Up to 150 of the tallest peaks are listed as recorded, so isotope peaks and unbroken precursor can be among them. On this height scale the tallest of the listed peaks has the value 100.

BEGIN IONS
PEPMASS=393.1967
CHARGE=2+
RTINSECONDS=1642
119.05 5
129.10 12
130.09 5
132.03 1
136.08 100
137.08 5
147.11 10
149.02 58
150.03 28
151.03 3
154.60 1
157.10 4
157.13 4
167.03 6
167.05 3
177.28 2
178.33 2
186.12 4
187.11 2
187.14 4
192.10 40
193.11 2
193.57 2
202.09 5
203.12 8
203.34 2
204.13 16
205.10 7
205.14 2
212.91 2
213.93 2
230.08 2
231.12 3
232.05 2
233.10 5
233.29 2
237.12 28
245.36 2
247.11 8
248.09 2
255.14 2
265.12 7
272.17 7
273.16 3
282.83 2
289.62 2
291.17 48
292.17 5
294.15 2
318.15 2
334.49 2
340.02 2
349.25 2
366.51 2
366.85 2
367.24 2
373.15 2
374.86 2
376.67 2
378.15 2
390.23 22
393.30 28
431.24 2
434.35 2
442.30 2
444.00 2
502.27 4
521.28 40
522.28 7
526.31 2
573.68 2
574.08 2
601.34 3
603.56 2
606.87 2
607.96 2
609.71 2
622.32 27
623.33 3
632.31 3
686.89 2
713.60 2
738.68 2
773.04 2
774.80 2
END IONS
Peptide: YTMVSGK
P(correct): 0.99
Not ruled out: n/a
PTMs: none
Monoisotopic mass: 784.3789 Da
Cleavages seen: 6 of 6
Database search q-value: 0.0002
Protein: 3-oxoacyl-[acyl-carrier-protein] synthase (CHLRE_11g467723v5, A0A2K3D7U3)
Organism: Chlamydomonas reinhardtii
Measured neutral mass: 784.379 Da
Assigned peaks: 129.10 y1-H2O, 130.09 y1-NH3, 136.08 imm. Y, 137.08 imm. Y iso1, 147.11 y1, 186.12 y2-H2O, 187.11 y2-NH3, 203.12 int(MV-CO), 204.13 y2, 205.10 int(TM-CO), 205.14 y2 iso1, 231.12 int(MV), 233.10 int(TM), 237.12 a2, 247.11 b2-H2O, 265.12 b2, 273.16 y3-H2O, 291.17 y3, 292.17 y3 iso1, 318.15 int(MVS), 378.15 b3-H2O, 390.23 y4, 521.28 y5, 522.28 y5 iso1, 622.32 y6, 623.33 y6 iso1

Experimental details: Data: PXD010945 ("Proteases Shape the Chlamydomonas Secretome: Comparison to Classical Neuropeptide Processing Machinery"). Organism: Chlamydomonas reinhardtii. Soluble mating secretome separated by SDS-PAGE, gel slices in-gel digested with trypsin; nanoUPLC C18 reversed-phase, 3-35% acetonitrile gradient, Orbitrap Fusion DDA; Mascot search. Recorded for this sample: material: soluble secretome of mating gametes; extract: SDS-PAGE gel slice, tryptic digest. Enzymatic digestion was performed using trypsin. Measured on Orbitrap Fusion.